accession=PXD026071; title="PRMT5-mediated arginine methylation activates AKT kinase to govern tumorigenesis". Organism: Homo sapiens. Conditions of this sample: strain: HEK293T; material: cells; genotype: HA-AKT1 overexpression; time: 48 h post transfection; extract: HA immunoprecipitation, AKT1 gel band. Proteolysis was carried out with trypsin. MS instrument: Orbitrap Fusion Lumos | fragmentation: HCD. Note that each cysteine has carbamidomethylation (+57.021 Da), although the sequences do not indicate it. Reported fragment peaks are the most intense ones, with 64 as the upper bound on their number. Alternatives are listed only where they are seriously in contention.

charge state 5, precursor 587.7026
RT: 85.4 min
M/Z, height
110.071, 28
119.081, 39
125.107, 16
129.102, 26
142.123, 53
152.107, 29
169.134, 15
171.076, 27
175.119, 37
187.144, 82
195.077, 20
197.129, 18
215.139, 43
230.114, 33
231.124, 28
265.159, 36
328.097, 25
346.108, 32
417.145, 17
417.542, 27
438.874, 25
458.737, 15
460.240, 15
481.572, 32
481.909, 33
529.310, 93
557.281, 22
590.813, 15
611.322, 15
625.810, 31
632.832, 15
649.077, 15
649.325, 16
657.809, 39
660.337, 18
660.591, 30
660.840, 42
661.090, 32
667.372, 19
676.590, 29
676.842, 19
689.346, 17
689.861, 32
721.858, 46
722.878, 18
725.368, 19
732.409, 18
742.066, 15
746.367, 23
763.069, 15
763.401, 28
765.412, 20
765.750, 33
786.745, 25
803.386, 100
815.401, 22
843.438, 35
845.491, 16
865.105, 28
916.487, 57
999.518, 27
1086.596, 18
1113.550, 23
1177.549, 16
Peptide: LTQSM[Oxidation]AIIRYIADKHNM[Oxidation]LGGCPKER
Match confidence: confident
Modified residues: oxidation on M5 and oxidation on M17; Monoisotopic mass: 2933.4674 Da; Error: +3.1 ppm; Explained intensity: 45%; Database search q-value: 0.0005; Source protein: Glutathione S-transferase class-mu 26 kDa isozyme (P08515); Protein's organism: Schistosoma japonicum; Order taken from the database: L1-T2, Q3-M5, I8-D13, N16-M17, P22-E24
Peak labels: 110.07 (H immonium), 175.12 (y1), 187.14 (a2), 197.13 (b2-H2O), 215.14 (b2), 265.16 (y4++), 438.87 (y11+++), 458.74 (y8++), 481.57 (y12+++), 481.91 (y12+++ 13C), 529.31 (y4), 625.81 (y11-CH4SO++), 657.81 (y11++), 689.35 (y5), 721.86 (y12++), 725.37 (y18+++), 746.37 (y6), 763.07 (y19+++), 763.40 (y19+++ 13C), 786.75 (y20+++), 803.39 (y7), 1113.55 (y10-CH4SO), 1177.55 (y10)